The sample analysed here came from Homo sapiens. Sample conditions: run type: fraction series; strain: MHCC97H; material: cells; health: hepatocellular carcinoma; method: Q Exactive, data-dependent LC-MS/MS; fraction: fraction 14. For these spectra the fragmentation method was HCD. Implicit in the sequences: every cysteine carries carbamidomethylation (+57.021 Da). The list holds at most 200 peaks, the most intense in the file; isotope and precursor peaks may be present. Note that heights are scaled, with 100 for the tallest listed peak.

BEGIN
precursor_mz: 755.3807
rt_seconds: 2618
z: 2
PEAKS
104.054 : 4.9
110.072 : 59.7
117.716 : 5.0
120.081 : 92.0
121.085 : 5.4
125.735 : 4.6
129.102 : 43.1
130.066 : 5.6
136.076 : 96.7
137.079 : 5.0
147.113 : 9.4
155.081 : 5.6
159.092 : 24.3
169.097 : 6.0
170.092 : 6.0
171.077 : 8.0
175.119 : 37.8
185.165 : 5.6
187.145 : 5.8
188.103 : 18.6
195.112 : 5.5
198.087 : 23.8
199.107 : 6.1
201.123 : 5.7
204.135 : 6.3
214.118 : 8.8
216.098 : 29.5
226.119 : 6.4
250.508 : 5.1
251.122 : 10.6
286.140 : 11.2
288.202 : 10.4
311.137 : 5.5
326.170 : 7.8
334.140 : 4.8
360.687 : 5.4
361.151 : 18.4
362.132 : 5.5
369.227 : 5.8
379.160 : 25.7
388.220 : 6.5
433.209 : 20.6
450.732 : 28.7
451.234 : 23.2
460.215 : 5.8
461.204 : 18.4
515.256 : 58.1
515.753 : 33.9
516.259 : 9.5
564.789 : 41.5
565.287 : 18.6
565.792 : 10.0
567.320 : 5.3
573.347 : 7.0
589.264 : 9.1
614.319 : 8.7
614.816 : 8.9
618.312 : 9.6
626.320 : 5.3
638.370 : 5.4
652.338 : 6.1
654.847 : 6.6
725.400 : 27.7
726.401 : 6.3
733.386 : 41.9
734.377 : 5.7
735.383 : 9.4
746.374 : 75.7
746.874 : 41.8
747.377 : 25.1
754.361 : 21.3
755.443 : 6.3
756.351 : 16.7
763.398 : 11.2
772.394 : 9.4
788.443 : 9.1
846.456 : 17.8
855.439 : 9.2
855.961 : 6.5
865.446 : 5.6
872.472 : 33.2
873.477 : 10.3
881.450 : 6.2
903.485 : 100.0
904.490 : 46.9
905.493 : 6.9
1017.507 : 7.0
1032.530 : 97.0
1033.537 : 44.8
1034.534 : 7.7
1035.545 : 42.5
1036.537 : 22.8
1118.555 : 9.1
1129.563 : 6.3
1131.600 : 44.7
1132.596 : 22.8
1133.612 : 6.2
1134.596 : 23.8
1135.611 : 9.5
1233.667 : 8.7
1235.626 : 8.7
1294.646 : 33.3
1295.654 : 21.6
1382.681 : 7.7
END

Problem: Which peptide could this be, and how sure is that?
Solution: QSYVEGLCWVLR (confident, 99%)

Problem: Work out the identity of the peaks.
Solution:
ion	m/z
immonium Y	136.076
immonium Y isotope	137.079
immonium W	159.092
y1	175.119
a2	188.103
b2-H2O	198.087
b2	216.098
VEG internal	286.140
y2	288.202
b3-H2O	361.151
b3-NH3	362.132
b3	379.160
b4-H2O	460.215
b4-NH3	461.204
y4	573.347
b5-H2O	589.264
y5	733.386
prec-H2O²⁺	746.374
prec-H2O²⁺ isotope	746.874
prec-H2O²⁺ 2nd isotope	747.377
y6	846.456
y7	903.485
y7 isotope	904.490
y7 2nd isotope	905.493
y8	1032.530
y8 isotope	1033.537
y8 2nd isotope	1034.534
y9	1131.600
y9 isotope	1132.596
y10	1294.646
y10 isotope	1295.654

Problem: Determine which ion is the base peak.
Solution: That peak, m/z 903.485, is y7: the last 7 residues (GLCWVLR), charge 1+.